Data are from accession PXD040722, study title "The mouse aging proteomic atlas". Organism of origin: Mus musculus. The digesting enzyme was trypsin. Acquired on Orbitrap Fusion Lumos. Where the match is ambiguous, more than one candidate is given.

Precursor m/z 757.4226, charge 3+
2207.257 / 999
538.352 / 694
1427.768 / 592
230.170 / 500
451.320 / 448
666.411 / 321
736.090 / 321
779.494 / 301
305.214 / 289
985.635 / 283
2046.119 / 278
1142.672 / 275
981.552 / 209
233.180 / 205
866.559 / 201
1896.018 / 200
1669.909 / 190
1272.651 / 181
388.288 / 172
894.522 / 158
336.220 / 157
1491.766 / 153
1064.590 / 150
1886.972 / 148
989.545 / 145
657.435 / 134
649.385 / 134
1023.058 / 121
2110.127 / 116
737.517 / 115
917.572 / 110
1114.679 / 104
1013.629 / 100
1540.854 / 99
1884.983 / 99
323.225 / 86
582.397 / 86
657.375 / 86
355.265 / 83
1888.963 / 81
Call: [TMTpro]-K[TMTpro]EFEM[Oxidation]SN[Deamidated]LQSK[TMTpro], 0.99
Modified residues: a TMTpro tag on the N-terminus, a TMTpro tag on K1, oxidation on M5, deamidation on N7 and a TMTpro tag on K11
Monoisotopic mass: 2269.2446 Da
Mass error: +0.6 ppm
Explained intensity: 54%
Bonds covered: 10 of 10
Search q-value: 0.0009
Neutral mass: 2269.246 Da
Order taken from the database: none
Ion assignments: [(451.320, "y1"), (538.352, "y2"), (666.411, "y3"), (779.494, "y4"), (894.522, "y5"), (981.552, "y6"), (737.517, "b1"), (866.559, "b2"), (1013.629, "b3"), (1142.672, "b4"), (1491.766, "b7"), (649.385, "y3-NH3"), (1064.590, "y7-CH4SO"), (1427.768, "b7-CH4SO"), (1540.854, "b8-CH4SO"), (985.635, "a3"), (1114.679, "a4"), (736.090, "prec-CH4SO(3+)"), (305.214, "tag ion")]